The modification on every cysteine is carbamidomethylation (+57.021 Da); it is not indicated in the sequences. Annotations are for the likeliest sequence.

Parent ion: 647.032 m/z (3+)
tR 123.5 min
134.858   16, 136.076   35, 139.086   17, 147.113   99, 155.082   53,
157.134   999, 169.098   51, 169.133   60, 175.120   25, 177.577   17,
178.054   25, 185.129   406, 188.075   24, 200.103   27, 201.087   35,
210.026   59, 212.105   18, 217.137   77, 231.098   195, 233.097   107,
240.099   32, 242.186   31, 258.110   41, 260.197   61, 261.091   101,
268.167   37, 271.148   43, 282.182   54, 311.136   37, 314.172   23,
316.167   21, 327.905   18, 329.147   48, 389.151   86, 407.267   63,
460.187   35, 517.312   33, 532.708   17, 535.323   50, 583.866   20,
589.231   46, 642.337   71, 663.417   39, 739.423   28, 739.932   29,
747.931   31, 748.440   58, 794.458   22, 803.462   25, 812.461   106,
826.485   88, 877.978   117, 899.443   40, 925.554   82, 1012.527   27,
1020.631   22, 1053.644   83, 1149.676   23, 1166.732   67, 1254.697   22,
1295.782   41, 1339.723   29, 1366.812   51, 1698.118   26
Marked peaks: a2 at 157.13 | b2 at 185.13 | y14++ at 877.98 | internal ME-CO at 233.10 | y13++ at 812.46 | internal ME at 261.09 | y1 at 147.11 | y6 at 826.49 | internal MEQ at 389.15 | y8 at 1053.64 | y7 at 925.55 | y9 at 1166.73 | y3 at 407.27 | y2 at 260.20 | y11 at 1366.81 | y4 at 535.32 | internal EQA at 329.15 | y10 at 1295.78 | internal EQ at 258.11 | y5 at 663.42 | y4++ at 268.17 | internal EQA-H2O at 311.14 | internal MEQA at 460.19 | internal AE at 201.09 | immonium Y at 136.08 | y4-H2O at 517.31 | internal EQ-H2O at 240.10 | y2-H2O at 242.19 | y12++ at 747.93 | y12-NH3++ at 739.42 | internal QA at 200.10 | y13-H2O++ at 803.46 | internal AEL at 314.17 | b3 at 316.17 | y9++ at 583.87
Candidates, best first:
1. ALMEQAELKVYKQFLK [very strong, 99%]
Mods: none | Elemental formula: C90H147N21O24S | Calculated monoisotopic mass: 1938.0649 Da | Intensity explained: 73% | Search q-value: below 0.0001 | Protein match: Uncharacterized protein (LtaPh_2206691, A0A640KGV0) | Position in protein: 104-119 | Precursor neutral mass: 1938.074 Da | Order taken from the database: A1-L2

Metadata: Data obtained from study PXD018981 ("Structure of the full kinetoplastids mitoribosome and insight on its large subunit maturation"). The study's record names Leishmania tarentolae and Trypanosoma cruzi cruzi. Proteins were subjected to digestion with trypsin. The mass spectrometer was Q Exactive.